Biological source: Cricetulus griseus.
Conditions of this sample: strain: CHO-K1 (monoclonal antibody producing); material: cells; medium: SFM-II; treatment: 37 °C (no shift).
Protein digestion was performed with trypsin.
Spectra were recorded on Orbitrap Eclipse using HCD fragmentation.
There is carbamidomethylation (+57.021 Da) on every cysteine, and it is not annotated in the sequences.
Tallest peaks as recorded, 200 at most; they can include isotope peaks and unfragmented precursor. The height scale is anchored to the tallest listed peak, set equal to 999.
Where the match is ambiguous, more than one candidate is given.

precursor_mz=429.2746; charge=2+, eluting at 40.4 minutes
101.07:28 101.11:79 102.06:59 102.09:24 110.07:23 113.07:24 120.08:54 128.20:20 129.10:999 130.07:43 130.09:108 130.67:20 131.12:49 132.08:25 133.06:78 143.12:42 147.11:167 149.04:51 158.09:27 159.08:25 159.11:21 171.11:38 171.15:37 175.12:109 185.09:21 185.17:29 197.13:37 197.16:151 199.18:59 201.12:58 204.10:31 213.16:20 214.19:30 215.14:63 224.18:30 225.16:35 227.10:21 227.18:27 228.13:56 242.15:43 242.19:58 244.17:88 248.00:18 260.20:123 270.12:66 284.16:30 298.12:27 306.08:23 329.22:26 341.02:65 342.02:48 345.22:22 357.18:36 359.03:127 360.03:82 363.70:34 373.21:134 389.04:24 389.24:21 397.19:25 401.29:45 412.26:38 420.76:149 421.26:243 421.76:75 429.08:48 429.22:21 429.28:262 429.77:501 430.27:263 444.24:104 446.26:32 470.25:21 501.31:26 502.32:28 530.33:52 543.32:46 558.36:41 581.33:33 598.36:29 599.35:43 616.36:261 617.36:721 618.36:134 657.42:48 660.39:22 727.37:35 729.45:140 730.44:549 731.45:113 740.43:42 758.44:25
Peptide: KINLELK
Reliability: 99%
Chemical formula: C39H72N10O11; Explained intensity: 33%; Bonds covered: 6 of 6; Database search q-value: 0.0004; Precursor neutral mass: 856.535 Da
Marked peaks: 147.11 (y1), 260.20 (y2), 389.24 (y3), 502.32 (y4), 616.36 (y5), 729.45 (y6), 242.19 (b2), 598.36 (b5), 129.10 (y1-H2O), 130.09 (y1-NH3), 599.35 (y5-NH3), 224.18 (b2-H2O), 225.16 (b2-NH3), 581.33 (b5-NH3), 101.11 (a1), 214.19 (a2), 420.76 (precursor-NH3^2), 429.28 (precursor^2), 357.18 (int NLE), 102.06 (imm. E)